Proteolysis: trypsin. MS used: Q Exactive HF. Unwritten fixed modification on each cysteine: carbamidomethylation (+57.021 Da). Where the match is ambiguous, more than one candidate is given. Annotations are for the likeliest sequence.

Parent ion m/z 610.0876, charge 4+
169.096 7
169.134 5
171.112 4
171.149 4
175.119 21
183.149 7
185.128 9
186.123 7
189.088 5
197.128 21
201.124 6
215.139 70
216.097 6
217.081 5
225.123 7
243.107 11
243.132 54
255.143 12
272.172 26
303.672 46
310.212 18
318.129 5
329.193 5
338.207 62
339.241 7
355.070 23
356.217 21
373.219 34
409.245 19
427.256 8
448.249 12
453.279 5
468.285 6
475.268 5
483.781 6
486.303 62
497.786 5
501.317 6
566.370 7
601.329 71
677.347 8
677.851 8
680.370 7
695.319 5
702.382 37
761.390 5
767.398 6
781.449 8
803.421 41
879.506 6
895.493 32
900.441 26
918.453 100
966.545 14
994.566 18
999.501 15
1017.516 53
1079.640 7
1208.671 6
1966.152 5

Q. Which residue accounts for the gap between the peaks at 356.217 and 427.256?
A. The residue matching the gap of 71.039 is alanine (A), residue mass 71.037.

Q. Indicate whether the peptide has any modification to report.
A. No, none to report.

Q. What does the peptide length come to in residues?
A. The peptide is 22 residues long.

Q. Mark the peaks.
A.
y1 +R: 175.119
y2 +P: 272.172
y3 +T: 373.219
y4 +L: 486.303
y5 +D: 601.329
y6 +T: 702.382
y7 +T: 803.421
y8 +D: 918.453
y9 +V: 1017.516
b2 +EL: 243.132
b3 +L: 356.217
b4 +A: 427.256
b10: 1079.640
y2-NH3: 255.143
y4-H2O: 468.285
y8-H2O: 900.441
y9-H2O: 999.501
b2-H2O: 225.123
b3-H2O: 338.207
b4-H2O: 409.245
a2: 215.139
AP internal: 169.096
LA internal: 185.128
DT-CO internal: 189.088
LS internal: 201.124
SQ internal: 216.097
DT internal: 217.081
QN internal: 243.107
DTT internal: 318.129
PLK internal: 339.241
PLKN internal: 453.279

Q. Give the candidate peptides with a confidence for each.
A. ELLAPLKNLSQNVVDTTDLTPR - 0.99

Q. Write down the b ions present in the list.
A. b2, b3, b4 and b10.

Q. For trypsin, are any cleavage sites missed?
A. 1, on the C-terminal side of K7.

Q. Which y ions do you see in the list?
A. y1, y2, y3, y4, y5, y6, y7, y8 and y9.

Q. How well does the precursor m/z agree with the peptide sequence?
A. The error is -0.5 ppm relative to the theoretical m/z of 610.0879.